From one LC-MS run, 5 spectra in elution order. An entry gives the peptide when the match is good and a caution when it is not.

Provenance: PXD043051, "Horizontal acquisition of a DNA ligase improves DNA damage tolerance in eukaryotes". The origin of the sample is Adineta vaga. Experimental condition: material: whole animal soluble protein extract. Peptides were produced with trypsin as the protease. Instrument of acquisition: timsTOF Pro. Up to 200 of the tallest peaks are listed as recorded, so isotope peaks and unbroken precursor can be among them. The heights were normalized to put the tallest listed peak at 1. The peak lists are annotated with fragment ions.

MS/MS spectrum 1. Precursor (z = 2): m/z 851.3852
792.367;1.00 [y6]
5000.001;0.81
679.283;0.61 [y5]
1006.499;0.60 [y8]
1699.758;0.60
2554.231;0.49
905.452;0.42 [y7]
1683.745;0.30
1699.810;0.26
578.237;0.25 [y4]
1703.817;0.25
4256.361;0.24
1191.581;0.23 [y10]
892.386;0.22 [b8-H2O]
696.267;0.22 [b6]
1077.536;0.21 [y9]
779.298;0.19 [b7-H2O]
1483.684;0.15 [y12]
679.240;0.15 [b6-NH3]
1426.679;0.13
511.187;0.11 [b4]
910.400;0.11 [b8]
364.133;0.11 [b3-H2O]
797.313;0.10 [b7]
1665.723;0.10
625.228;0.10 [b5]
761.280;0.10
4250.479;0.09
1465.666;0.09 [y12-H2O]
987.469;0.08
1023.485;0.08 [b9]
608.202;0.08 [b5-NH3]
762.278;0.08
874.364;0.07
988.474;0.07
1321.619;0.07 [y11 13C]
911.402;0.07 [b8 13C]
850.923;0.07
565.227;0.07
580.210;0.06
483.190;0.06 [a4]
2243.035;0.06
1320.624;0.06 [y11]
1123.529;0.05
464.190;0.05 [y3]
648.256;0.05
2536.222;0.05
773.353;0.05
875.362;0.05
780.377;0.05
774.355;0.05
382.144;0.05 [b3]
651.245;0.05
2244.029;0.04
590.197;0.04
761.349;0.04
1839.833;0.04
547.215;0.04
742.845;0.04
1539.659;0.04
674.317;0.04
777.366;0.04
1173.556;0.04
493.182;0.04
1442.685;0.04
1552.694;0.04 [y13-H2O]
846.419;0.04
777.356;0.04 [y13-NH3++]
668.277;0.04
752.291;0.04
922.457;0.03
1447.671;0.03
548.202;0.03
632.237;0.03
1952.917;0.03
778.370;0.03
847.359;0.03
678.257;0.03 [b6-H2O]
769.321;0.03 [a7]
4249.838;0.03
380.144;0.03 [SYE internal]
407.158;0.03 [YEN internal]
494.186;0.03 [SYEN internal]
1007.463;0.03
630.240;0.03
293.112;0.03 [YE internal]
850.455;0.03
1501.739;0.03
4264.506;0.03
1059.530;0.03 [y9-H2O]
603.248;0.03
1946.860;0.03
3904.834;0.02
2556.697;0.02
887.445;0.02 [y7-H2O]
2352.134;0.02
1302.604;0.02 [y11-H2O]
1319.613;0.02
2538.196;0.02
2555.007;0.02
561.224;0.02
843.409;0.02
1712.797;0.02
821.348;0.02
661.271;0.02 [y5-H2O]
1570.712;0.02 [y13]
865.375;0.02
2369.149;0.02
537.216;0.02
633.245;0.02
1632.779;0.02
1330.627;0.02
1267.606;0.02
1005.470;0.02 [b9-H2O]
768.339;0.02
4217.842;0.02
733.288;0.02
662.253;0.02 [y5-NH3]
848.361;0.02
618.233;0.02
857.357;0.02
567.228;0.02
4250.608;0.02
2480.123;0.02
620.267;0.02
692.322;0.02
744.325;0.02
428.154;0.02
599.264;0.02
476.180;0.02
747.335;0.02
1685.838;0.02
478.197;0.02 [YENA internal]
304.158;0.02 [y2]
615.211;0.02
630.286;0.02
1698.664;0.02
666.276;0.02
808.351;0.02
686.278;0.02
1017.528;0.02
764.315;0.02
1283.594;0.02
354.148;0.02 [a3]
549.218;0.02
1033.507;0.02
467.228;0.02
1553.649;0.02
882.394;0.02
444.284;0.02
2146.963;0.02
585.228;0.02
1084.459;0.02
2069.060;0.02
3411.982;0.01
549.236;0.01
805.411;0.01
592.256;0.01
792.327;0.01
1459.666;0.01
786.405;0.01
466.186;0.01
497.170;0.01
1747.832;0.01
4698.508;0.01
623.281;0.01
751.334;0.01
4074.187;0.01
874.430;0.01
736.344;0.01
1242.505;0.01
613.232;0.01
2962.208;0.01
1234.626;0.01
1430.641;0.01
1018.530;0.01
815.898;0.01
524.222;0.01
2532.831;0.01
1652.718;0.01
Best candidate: MSYENATILTNC[Carbamidomethyl]ER [99%]
Bonds covered: 12 of 13

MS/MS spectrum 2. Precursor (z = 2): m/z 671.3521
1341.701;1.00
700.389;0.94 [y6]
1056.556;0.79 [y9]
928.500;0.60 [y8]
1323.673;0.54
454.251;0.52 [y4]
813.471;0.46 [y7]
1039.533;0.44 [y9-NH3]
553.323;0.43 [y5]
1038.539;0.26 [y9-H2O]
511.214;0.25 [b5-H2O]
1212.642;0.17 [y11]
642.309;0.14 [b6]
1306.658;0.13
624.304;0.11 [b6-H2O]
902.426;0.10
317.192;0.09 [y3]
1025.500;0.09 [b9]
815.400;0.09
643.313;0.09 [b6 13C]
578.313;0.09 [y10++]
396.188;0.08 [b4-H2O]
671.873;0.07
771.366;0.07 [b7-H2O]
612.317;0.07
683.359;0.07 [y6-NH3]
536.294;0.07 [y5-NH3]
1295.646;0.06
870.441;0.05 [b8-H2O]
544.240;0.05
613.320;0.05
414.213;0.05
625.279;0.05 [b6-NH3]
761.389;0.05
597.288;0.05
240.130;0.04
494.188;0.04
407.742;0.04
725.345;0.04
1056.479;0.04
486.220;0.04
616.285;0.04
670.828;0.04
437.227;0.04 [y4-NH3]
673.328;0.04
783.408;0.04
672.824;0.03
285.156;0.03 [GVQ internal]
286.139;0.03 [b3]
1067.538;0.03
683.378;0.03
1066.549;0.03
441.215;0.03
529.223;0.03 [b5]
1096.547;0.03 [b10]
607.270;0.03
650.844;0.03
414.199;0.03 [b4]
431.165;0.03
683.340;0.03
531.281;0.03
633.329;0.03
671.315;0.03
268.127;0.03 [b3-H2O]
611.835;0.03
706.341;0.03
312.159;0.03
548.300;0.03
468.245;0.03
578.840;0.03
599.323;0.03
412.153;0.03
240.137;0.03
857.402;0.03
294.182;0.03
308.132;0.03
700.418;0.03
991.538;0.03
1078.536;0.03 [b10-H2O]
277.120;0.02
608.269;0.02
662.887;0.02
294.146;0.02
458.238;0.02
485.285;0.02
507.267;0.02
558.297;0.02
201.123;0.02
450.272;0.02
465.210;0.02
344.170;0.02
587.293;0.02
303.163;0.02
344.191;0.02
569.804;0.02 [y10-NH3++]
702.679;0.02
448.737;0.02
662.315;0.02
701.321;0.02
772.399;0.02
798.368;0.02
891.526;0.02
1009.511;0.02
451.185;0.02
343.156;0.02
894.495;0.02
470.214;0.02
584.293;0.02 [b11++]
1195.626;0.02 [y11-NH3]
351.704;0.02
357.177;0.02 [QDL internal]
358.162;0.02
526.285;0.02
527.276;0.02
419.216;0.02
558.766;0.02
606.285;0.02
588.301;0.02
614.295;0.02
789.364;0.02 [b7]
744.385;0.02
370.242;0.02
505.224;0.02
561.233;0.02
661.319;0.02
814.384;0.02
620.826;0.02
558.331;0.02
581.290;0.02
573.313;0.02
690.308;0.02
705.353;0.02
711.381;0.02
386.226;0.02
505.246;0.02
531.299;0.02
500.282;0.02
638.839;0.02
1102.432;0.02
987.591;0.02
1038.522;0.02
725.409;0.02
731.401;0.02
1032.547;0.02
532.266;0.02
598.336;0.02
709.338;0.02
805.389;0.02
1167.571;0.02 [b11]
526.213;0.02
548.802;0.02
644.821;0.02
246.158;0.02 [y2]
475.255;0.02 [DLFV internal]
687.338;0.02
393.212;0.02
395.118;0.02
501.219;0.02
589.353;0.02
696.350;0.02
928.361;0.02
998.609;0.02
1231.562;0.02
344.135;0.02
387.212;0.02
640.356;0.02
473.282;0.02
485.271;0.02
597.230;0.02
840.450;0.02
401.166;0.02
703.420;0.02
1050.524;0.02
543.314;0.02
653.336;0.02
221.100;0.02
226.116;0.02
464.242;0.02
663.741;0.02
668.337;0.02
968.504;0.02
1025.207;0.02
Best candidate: EGVQDLFVHAAR [99%]
Bonds covered: 11 of 11

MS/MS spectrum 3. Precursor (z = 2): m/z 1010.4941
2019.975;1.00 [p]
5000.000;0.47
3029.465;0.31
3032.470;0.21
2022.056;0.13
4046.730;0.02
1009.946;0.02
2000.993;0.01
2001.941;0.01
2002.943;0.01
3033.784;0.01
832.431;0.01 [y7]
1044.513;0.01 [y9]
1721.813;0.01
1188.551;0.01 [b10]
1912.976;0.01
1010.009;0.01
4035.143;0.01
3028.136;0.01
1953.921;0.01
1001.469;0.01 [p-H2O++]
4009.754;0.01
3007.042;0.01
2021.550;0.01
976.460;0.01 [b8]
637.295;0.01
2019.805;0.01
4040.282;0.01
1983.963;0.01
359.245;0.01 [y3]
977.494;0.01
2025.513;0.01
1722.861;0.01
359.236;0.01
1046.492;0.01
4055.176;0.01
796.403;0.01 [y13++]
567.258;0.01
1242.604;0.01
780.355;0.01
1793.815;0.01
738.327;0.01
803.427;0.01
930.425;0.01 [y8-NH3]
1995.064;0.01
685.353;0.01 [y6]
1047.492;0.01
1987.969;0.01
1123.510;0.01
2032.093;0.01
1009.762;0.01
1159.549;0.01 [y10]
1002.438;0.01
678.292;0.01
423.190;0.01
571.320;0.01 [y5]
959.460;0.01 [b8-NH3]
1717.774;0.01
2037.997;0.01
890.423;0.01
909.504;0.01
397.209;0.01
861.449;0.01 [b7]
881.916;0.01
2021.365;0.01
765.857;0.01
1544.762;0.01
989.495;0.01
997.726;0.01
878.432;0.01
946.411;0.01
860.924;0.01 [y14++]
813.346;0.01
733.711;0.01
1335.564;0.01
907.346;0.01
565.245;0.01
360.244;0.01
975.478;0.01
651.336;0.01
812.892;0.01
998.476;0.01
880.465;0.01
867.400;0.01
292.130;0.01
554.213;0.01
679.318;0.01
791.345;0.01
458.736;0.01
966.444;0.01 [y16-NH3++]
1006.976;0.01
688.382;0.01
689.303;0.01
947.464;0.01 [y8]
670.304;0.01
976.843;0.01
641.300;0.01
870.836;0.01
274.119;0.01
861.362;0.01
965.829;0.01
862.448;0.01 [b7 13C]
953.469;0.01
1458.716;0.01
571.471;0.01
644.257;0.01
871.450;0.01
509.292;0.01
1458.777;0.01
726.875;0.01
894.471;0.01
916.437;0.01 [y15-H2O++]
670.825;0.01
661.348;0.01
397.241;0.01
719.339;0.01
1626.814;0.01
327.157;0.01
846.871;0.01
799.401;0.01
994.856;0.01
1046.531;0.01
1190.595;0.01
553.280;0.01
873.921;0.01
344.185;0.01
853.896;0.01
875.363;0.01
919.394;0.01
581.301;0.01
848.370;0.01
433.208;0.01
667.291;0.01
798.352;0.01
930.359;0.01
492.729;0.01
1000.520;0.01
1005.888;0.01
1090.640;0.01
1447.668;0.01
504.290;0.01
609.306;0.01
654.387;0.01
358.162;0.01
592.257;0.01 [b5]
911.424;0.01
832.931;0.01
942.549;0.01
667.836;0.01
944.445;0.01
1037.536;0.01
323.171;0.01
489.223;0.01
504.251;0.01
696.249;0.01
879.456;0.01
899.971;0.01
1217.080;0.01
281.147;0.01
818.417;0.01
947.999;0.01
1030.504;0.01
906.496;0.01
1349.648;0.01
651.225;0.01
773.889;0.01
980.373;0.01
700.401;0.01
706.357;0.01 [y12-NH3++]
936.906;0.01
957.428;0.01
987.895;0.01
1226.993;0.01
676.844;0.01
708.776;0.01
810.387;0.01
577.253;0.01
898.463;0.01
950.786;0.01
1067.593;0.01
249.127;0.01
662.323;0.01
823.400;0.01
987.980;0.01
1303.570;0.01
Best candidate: AVEEYLRDPDFNPDAIR [60%] or something unlisted [40%]

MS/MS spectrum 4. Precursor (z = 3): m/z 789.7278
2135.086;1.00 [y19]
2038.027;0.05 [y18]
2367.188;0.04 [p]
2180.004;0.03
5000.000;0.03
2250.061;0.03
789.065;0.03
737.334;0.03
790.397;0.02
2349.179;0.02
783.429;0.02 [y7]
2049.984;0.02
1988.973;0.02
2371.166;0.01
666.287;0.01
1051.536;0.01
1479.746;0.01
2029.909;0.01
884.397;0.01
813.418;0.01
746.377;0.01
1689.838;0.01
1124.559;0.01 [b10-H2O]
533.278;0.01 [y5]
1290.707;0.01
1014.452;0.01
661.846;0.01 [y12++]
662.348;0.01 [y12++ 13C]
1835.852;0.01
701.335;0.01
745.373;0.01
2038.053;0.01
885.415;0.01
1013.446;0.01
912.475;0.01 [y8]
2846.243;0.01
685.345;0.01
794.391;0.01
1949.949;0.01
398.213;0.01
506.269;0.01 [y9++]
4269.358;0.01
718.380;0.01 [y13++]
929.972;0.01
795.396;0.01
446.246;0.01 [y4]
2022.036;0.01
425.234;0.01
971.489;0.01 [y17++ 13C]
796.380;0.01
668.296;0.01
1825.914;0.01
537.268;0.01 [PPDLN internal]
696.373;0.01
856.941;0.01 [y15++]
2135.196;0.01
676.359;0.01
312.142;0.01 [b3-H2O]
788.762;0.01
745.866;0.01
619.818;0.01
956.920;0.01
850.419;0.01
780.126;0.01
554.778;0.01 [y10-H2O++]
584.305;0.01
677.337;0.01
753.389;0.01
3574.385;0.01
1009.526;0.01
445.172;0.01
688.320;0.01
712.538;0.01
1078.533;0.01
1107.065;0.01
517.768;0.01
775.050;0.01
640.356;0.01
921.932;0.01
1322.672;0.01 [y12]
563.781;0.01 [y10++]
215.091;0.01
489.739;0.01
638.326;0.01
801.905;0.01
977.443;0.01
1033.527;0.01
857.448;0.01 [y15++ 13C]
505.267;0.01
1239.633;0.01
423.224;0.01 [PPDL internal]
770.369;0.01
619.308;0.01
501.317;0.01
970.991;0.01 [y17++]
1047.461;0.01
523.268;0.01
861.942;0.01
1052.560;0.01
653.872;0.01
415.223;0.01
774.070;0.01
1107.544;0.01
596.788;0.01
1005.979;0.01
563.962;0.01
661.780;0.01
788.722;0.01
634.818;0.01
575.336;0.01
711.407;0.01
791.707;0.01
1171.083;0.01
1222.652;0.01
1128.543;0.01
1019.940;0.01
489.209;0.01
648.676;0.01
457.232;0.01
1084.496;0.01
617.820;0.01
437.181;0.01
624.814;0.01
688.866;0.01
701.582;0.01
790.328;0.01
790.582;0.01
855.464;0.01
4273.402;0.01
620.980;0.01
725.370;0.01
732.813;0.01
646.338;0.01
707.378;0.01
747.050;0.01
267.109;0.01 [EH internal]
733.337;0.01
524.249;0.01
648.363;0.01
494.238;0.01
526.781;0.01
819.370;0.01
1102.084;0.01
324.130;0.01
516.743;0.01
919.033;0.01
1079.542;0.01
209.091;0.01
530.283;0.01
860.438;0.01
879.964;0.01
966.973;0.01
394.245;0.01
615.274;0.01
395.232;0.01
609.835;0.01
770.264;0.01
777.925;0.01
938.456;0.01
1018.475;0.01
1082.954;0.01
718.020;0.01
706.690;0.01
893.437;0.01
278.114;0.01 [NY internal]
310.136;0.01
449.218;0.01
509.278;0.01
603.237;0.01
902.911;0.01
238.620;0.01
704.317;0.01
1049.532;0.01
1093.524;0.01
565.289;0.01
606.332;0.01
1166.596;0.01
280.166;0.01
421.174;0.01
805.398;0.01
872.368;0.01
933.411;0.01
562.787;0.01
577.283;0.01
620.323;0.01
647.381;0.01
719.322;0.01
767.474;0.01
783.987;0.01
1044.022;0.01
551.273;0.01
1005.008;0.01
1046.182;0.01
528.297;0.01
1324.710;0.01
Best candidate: MTPPDLNYLPVDVEHLSPAMK [90%]
Bonds covered: 12 of 20

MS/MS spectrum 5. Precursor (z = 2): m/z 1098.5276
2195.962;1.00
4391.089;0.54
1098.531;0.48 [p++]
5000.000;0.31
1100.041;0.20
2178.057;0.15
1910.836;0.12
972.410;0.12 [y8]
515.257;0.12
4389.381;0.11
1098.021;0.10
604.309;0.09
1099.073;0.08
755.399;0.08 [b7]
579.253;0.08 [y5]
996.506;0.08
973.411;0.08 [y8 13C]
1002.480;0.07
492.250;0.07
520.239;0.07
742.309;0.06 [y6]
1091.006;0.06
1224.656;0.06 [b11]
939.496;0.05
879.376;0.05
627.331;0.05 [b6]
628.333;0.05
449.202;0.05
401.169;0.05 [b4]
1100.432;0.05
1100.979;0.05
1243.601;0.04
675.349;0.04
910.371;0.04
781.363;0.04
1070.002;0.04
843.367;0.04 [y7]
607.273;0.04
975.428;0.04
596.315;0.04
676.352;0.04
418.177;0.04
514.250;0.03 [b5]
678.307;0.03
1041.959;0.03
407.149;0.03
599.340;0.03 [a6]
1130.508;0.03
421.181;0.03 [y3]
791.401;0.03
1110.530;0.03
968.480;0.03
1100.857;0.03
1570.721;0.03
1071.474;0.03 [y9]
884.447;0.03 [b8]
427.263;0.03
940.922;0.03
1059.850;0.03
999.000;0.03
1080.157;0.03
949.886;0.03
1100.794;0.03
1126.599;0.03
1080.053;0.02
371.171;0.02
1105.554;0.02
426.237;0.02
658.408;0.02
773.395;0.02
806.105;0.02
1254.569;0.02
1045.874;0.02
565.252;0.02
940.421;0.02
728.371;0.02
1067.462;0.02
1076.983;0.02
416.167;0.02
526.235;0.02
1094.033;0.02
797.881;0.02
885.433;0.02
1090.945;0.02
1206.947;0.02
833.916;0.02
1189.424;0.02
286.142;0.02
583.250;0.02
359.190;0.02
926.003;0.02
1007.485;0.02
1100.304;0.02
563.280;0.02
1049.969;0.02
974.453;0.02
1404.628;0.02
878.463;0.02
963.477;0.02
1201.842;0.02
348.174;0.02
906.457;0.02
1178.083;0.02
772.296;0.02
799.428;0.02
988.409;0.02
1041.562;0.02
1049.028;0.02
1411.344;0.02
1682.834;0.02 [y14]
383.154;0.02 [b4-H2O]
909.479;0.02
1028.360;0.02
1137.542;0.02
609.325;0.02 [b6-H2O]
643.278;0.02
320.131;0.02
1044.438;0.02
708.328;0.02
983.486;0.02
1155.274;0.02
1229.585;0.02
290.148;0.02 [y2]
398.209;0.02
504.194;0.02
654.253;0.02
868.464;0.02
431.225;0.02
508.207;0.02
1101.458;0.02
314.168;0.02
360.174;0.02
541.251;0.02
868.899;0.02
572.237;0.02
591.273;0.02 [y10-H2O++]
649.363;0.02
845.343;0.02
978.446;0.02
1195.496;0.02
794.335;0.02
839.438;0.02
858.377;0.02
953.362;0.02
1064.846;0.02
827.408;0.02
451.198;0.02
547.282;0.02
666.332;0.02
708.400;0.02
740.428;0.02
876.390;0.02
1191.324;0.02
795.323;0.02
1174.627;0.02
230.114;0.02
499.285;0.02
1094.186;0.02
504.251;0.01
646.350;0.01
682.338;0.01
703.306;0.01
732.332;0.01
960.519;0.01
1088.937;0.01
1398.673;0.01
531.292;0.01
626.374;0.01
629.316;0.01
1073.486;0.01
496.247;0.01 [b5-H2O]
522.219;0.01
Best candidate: EAAEILQELQVETYGTMDR [90%]
Bonds covered: 12 of 18